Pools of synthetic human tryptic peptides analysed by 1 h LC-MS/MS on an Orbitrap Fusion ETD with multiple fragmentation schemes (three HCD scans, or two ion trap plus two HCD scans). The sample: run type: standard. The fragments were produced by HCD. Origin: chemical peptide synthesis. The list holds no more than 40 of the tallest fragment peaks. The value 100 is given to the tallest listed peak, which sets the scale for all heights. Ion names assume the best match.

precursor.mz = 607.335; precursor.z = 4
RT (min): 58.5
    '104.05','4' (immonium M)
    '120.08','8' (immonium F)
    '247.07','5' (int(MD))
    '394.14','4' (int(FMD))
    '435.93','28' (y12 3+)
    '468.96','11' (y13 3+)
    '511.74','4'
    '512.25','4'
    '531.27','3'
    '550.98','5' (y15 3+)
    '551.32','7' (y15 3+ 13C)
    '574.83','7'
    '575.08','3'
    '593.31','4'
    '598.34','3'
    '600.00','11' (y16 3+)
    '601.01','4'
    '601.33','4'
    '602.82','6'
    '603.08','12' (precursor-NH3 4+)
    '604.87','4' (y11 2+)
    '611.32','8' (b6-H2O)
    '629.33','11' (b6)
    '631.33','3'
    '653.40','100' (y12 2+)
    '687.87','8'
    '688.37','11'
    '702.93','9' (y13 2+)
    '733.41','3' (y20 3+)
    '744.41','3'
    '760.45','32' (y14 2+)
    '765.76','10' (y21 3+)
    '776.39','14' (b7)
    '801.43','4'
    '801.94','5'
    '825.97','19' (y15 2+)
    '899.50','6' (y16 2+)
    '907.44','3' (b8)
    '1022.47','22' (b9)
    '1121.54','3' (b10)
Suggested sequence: MPTLSVFMDVPLAHKLEGSLLK
Assignment confidence: 0.90
Close rivals: none
Chemical formula: C111H184N26O30S2 | Backbone bonds with an ion: 8 of 21 | Neutral mass: 2425.311 Da | Order not shown by the fragments: T3-V6, L12-K22